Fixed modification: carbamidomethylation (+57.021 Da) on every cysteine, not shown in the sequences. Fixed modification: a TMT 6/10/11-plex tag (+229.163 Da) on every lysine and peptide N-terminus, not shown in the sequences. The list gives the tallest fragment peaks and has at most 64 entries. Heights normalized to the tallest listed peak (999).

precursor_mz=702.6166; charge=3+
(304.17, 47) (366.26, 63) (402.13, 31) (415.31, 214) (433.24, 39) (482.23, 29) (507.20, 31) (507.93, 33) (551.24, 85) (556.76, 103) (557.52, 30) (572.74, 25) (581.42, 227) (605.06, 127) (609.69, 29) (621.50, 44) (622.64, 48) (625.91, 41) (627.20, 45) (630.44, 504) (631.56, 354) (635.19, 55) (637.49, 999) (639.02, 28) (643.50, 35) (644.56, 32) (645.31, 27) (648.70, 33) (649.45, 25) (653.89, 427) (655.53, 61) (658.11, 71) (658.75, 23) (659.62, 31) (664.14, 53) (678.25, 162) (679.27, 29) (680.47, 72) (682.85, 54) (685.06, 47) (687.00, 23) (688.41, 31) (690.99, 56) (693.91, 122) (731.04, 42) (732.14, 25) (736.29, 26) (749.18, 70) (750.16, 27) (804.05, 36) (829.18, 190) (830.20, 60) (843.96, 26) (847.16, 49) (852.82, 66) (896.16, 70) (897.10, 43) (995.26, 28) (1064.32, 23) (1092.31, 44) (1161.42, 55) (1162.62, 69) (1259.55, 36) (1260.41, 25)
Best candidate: DHS[Phospho]PT[Phospho]PSVFNSDEER (0.50); alternatively DHS[Phospho]PTPS[Phospho]VFNSDEER (0.45)
Protein: Pre-mRNA 3'-end-processing factor FIP1 (FIP1L1, Q6UN15)
Precursor neutral mass: 2104.828 Da
Fragment assignments (first sequence): {"y(2)": 304.17, "b(5)-H3PO4++": 415.31, "y(3)": 433.24, "b(2)": 482.23, "b(7)-H3PO4++": 507.20, "b(3)-H3PO4": 551.24, "y(10)-H2O++": 581.42, "b(9)-H3PO4++": 630.44, "y(5)": 635.19, "b(10)++": 736.29, "y(6)": 749.18, "y(6) isotope": 750.16, "b(5)-H3PO4": 829.18, "b(5)-H3PO4 isotope": 830.20, "b(13)-H3PO4++": 852.82, "y(7)": 896.16, "y(7) isotope": 897.10, "y(8)": 995.26, "b(9)-H3PO4": 1259.55, "b(9)-H3PO4 isotope": 1260.41}

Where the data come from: Organism: Homo sapiens. Experimental condition: strain: HEK293T; material: cells; extract: phosphopeptide enrichment (Fe-NTA); fraction: 2. Protease used: trypsin. Setup: Orbitrap Fusion Lumos, CID. MS2 resolution: low (0.5 m/z tolerance).